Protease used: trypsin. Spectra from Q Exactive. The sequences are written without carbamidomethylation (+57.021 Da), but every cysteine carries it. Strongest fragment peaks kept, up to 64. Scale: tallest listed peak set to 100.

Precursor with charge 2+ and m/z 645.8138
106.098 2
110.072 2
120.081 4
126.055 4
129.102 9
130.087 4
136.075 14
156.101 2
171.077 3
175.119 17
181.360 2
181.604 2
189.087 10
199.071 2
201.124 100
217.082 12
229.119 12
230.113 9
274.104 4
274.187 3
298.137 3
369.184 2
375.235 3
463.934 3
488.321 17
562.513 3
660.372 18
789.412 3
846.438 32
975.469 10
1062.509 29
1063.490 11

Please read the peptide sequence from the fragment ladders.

A precursor at m/z 645.8138 with charge 2+ means a neutral mass of 1289.613 Da.

y ions in order from the C-terminus, measured from water plus a proton (19.018):
y1 175.119: +156.101 = R
y2 274.187: +99.068 = V
y3 375.235: +101.048 = T
y4 488.321: +113.086 = L/I
y6 660.372: +172.051 = possibly D + G (order not shown)
y7 789.412: +129.040 = E
y8 846.438: +57.026 = G
y9 975.469: +129.031 = E
y10 1062.509: +87.040 = S
Intact peptide (MH+) less the final y ion: 228.11 = possibly D + L/I, or E + V, or M + P (order not shown)

Together the steps give [228.11]SEGE[172.051]LTVR, with each open stretch written as its mass. I and L are not distinguished.

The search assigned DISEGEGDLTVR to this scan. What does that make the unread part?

228.11 = DI (calculated 228.111)
172.051 = GD (calculated 172.048)
Calculated mass 1289.610 Da; observed 1289.613 Da.

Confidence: 99%
Annotation: {"175.12": "y1", "189.09": "int(SE-CO)", "199.07": "int(SE-H2O)", "201.12": "a2", "217.08": "int(SE)", "229.12": "b2", "274.10": "int(SEG)", "274.19": "y2", "298.14": "b3-H2O", "375.24": "y3", "488.32": "y4", "660.37": "y6", "789.41": "y7", "846.44": "y8", "975.47": "y9", "1062.51": "y10"}